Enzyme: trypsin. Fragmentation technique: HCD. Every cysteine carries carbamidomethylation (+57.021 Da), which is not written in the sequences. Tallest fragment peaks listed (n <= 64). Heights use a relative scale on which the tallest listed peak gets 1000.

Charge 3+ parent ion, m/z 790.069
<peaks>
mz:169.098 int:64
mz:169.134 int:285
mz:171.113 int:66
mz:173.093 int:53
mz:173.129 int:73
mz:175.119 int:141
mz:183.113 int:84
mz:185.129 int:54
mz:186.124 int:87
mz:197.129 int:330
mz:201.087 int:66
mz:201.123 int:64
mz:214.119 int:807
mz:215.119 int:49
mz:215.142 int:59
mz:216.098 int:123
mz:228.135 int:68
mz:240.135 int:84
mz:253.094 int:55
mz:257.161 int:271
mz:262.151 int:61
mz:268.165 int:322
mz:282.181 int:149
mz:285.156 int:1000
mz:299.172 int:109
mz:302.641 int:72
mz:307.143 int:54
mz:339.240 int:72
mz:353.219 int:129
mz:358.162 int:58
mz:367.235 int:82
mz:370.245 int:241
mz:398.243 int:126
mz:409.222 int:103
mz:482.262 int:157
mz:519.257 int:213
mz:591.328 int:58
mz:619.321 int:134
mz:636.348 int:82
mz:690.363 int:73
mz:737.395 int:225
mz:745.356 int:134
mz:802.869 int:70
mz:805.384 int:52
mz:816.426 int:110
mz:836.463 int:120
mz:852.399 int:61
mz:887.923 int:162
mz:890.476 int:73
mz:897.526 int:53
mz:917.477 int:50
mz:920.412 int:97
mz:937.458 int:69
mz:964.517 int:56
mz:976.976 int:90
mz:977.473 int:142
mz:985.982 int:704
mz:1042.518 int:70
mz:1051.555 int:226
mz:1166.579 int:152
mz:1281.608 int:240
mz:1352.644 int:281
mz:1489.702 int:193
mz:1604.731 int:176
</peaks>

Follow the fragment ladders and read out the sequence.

The precursor at m/z 790.069, charge 3+, has a neutral mass of 2367.185 Da.

Here is the y series, read from the C-terminus and starting from water plus a proton (19.018):
y1 175.119: +156.101 = R
y2 262.151: +87.032 = S
y3 409.222: +147.071 = F
y5 636.348: +227.126 = possibly A + R, or L/I + N, or Q + V
y6 737.395: +101.047 = T
y7 836.463: +99.068 = V
y8 964.517: +128.054 = Q
y9 1051.555: +87.038 = S
y10 1166.579: +115.024 = D
y11 1281.608: +115.029 = D
y12 1352.644: +71.036 = A
y13 1489.702: +137.058 = H
y14 1604.731: +115.029 = D
Final y -> MH+: 763.46 = a gap that this step does not resolve

We read the b series from the N-terminus, starting from a proton (1.007):
b? 214.119: +213.112 = possibly G + R, or N + V
b? 285.156: +71.037 = A
b? 398.243: +113.087 = L/I

Across the two ladders, b 398.243 to the complement of y 1604.731: 366.23 = a gap that this step does not resolve

Combined: {213.112}AL{366.23}DHADDSQVT{227.126}FSR. These steps give only the mass of each gap. Mass does not tell L from I, so L stands for either.

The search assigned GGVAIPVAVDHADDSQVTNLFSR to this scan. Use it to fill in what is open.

213.112 Da is GGV, whose residues add up to 213.111.
366.23 Da is PVAV, whose residues add up to 366.227.
227.126 Da is NL, whose residues add up to 227.127.
The peptide's calculated mass is 2367.182 Da.

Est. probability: 99%
Peak labels:
  175.119 y1
  262.151 y2
  409.222 y3
  636.348 y5
  737.395 y6
  836.463 y7
  964.517 y8
  1051.555 y9
  1166.579 y10
  1281.608 y11
  1352.644 y12
  1489.702 y13
  745.356 y13++
  1604.731 y14
  802.869 y14++
  852.399 y15++
  887.923 y16++
  937.458 y17++
  985.982 y18++
  1042.518 y19++
  214.119 b3
  285.156 b4
  398.243 b5
  619.321 y5-NH3
  976.976 y18-H2O++
  977.473 y18-NH3++
  186.124 a3
  257.161 a4
  370.245 a5
  169.134 internal PV-CO
  171.113 internal VA
  173.129 internal VT-CO
  183.113 internal VT-H2O
  185.129 internal AI
  197.129 internal PV
  201.123 internal VT
  216.098 internal SQ
  228.135 internal QV
  253.094 internal DH
  268.165 internal PVA
  282.181 internal AIP
  367.235 internal PVAV
  482.262 internal PVAVD